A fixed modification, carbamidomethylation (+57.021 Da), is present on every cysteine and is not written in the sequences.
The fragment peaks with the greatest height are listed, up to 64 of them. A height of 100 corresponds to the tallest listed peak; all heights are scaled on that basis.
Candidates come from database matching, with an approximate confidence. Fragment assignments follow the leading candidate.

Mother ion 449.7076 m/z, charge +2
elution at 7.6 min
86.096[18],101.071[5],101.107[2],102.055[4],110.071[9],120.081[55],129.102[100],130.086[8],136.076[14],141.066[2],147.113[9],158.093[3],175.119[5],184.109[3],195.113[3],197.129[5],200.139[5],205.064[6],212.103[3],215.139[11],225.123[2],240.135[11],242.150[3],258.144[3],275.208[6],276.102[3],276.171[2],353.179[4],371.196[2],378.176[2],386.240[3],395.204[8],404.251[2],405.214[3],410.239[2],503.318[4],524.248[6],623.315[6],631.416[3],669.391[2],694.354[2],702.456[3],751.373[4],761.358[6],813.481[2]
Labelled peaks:
imm. E 102.055
imm. Y 136.076
b2-64 141.066
y1-17 158.093
y1 175.119
b2 205.064
b3-64 212.103
b3 276.102
y3-17 378.176
y3 395.204
y4 524.248
y5 623.315
y6 694.354
y7 751.373
Suggested sequence: M[Oxidation]GAVEGYR - high
Elemental formula: C37H59N11O13S | Error: -0.9 ppm | Cleavages seen: 6 of 7 | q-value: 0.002 | Stretches of unproven order: G6-Y7

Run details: The sample material stems from Medicago x varia. Peptides from in vitro digestion extracted as in published meat-digestion protocol; identification by high-resolution LC-MS/MS (LTQ Orbitrap Velos, Q Exactive HF), label-free quantitation of peptidomic and proteomic data. Sample preparation did not include digestion with a protease.